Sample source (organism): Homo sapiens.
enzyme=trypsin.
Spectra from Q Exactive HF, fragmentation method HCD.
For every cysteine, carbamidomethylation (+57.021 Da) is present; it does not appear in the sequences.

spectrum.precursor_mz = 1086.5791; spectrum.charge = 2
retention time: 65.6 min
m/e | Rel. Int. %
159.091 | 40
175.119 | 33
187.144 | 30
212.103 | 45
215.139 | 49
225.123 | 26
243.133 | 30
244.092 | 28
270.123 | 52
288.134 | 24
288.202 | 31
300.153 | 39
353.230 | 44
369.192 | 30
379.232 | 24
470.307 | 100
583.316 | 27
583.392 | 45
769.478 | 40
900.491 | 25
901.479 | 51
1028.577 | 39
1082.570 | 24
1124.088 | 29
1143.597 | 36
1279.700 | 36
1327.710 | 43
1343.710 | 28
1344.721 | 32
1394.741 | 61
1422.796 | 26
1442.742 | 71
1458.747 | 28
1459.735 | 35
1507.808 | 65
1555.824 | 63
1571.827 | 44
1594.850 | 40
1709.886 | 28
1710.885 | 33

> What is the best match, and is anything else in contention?
TLW[+15.9949]TVLDAIDQMWLPVVR (good); else TLWTVLDAIDQM[+15.9949]WLPVVR (speculative)
Localization is not certain.

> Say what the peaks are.
175.119,y1
470.307,y4
583.392,y5
769.478,y6
1028.577,y8
1143.597,y9
1327.710,y11
1442.742,y12
1555.824,y13
215.139,b2
187.144,a2
300.153,internal LDA
159.091,immonium W

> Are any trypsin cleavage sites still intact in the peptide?
The peptide contains none.

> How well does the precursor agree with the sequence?
The expected m/z is 1086.5797, making the error -0.6 ppm.

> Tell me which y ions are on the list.
y1, y4, y5, y6, y8, y9, y11, y12 and y13.

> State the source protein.
Probable phosphoglycerate mutase 4 (PGAM4, Q8N0Y7), residues 66 to 83 (other genes whose proteins hold it: 1).